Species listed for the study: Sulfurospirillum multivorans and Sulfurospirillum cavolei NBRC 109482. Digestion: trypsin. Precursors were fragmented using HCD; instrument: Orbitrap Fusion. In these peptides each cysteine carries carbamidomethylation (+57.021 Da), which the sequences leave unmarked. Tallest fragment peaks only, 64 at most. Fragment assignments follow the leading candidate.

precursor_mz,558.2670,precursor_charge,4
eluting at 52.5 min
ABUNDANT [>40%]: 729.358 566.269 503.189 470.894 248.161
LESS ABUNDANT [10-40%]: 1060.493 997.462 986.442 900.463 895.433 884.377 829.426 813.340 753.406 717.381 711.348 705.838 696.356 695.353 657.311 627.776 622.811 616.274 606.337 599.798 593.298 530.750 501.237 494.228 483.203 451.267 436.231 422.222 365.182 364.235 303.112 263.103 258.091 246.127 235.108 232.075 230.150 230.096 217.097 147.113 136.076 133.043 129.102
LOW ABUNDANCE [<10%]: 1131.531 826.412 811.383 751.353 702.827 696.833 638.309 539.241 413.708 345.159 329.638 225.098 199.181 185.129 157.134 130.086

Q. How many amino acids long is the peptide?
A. Residue count: 19.

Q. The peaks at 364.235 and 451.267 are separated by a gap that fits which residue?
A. Taking the difference yields 87.032, in agreement with serine (S), residue mass 87.032.

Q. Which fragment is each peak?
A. y1-18 at 129.102; y1-17 at 130.086; imm C(cam) at 133.043; imm Y at 136.076; y1 at 147.113; int LA-28 at 157.134; int LA at 185.129; a2 at 199.181; int HS at 225.098; int PC-28 at 230.096; y2-18 at 230.150; int AC at 232.075; y2 at 248.161; int PC at 258.091; int ACA at 303.112; int CLA at 345.159; b3 at 364.235; b6^2+ at 365.182; b7^2+ at 413.708; b4 at 451.267; int HVMD at 483.203; y4 at 494.228; y13^3+ at 501.237; int HSYD at 503.189; y9^2+ at 530.750; y10^2+ at 566.269; y5 at 593.298; y11^2+ at 622.811; y12^2+ at 702.827; b6-18 at 711.348; b6 at 729.358; y13^2+ at 751.353; b7 at 826.412; y7 at 829.426; y8 at 900.463; b8 at 986.442; y9 at 1060.493; y10 at 1131.531

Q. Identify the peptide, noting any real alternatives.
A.
- IIHSYDPCLACAVHVMDTK (very strong, 99%)